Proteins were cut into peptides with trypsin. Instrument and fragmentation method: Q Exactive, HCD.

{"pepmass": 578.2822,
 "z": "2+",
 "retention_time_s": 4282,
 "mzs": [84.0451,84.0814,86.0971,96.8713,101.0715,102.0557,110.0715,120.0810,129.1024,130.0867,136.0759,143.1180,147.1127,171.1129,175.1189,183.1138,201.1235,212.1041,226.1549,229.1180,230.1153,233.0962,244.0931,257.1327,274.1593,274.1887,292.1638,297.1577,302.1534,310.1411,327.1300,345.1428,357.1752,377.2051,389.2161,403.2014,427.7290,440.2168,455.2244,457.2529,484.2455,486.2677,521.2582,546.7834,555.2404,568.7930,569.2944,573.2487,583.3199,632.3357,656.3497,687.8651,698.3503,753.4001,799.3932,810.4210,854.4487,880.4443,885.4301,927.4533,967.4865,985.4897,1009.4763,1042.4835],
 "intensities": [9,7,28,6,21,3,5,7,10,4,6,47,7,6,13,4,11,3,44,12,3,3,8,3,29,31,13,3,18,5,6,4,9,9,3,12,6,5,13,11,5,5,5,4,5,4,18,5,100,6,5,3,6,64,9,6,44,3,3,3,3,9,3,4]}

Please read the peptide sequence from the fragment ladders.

The precursor has m/z 578.2822 and charge 2+, which gives a neutral mass of 1154.550 Da.

y ladder from the C-terminus, baseline water + proton = 19.018:
y1 175.1189: +156.1011 = R
y2 274.1887: +99.0698 = V
y3 389.2161: +115.0274 = D
y4 486.2677: +97.0516 = P
y5 583.3199: +97.0522 = P
y6 698.3503: +115.0304 = D
y7 799.3932: +101.0429 = T
y8 927.4533: +128.0601 = Q
y9 1042.4835: +115.0302 = D
Final y -> MH+: 113.07 = L/I

b series (read from the N-terminus; start 1.007, a proton):
b2 229.1180: +228.1107 = possibly D + L/I, or E + V, or M + P (order not shown)
b3 357.1752: +128.0572 = Q
b5 573.2487: +216.0735 = possibly D + T, or E + S (order not shown)

Sequence matched: LDQTDPPDVR (theoretical mass 1154.557 Da). The ladders do not distinguish L from I.

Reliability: probable
Identified fragments:
y5	583.32
y2	274.19
immonium L/I	86.10
immonium Q	101.07
y5^2	292.16
y1	175.12
y8-H2O^2	455.22
b2	229.12
a2	201.12
y7	799.39
b3	357.18
immonium Q-NH3	84.05
y6	698.35
internal DQT-H2O	327.13
y4	486.27
b5	573.25
b4-H2O	440.22
internal DPP	310.14
b5-H2O	555.24
internal DQT	345.14
y9	1042.48
y3	389.22
y8	927.45